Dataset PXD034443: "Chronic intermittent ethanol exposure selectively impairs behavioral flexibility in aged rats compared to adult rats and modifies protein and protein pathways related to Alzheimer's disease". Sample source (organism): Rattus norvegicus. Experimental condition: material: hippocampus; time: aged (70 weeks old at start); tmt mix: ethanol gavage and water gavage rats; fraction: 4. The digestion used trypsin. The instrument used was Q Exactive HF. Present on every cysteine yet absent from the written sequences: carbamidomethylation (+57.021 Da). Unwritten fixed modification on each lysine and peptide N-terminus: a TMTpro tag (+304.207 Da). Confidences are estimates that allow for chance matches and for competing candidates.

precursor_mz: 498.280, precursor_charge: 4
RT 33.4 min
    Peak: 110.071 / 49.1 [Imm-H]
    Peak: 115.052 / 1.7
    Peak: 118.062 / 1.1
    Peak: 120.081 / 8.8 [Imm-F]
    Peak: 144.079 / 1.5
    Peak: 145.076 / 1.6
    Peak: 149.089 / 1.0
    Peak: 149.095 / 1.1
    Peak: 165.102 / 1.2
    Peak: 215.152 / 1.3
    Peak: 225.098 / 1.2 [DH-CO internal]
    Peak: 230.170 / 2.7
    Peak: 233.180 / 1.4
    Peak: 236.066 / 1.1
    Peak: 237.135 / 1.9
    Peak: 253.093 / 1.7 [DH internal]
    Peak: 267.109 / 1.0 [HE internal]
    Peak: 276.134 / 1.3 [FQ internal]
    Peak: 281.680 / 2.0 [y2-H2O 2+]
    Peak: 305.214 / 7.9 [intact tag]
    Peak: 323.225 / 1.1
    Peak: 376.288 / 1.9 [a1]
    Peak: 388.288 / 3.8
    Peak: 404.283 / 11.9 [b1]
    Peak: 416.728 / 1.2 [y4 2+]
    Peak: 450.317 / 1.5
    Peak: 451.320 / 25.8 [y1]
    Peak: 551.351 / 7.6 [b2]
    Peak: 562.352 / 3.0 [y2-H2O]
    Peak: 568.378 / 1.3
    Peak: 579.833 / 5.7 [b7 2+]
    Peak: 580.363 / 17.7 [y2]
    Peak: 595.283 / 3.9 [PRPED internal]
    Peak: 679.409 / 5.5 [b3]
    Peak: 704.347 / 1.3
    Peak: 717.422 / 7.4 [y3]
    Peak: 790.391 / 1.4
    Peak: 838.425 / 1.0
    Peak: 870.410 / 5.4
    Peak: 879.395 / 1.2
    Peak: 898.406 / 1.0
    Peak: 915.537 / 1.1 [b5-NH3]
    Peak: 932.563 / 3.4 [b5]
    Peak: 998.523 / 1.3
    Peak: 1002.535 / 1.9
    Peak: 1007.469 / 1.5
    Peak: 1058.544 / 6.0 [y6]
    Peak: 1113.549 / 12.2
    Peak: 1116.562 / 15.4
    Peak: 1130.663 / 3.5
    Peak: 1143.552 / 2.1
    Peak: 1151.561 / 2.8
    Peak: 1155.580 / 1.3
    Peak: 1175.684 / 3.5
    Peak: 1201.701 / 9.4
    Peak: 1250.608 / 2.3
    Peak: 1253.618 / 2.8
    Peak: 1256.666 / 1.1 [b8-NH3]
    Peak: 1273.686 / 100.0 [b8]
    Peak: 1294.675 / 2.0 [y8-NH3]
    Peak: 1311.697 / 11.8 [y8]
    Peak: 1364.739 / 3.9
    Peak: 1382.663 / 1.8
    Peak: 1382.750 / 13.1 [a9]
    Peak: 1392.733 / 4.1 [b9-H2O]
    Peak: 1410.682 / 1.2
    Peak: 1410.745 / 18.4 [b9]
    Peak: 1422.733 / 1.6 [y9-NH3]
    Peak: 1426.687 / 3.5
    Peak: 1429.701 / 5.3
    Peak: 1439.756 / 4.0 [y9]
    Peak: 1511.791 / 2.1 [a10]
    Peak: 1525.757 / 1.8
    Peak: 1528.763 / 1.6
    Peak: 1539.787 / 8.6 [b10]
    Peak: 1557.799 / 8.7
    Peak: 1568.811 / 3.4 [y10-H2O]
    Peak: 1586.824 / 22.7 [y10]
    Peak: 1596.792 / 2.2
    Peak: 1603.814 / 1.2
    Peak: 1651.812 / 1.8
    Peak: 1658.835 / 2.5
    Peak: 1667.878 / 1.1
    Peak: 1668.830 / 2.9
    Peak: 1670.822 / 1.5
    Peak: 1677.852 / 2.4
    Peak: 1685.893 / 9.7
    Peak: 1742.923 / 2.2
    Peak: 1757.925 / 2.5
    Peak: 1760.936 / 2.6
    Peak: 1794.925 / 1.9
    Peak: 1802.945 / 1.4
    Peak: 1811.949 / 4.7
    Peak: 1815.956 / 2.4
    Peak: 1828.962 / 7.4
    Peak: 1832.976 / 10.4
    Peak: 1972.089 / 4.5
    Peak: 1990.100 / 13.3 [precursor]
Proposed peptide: VFQPRPEDHEK
Conf.: 0.99
Mods: only the fixed ones
Chemical formula: C77[13C]14H142N20[15N]4O25
Calculated mass: 1989.0929 Da
Share of listed intensity explained: 67%
Source protein: Large ribosomal subunit protein uL30m (Mrpl30, P0C2C1)
Precursor neutral mass: 1989.091 Da
Order not shown by the fragments: P4-R5, P6-E7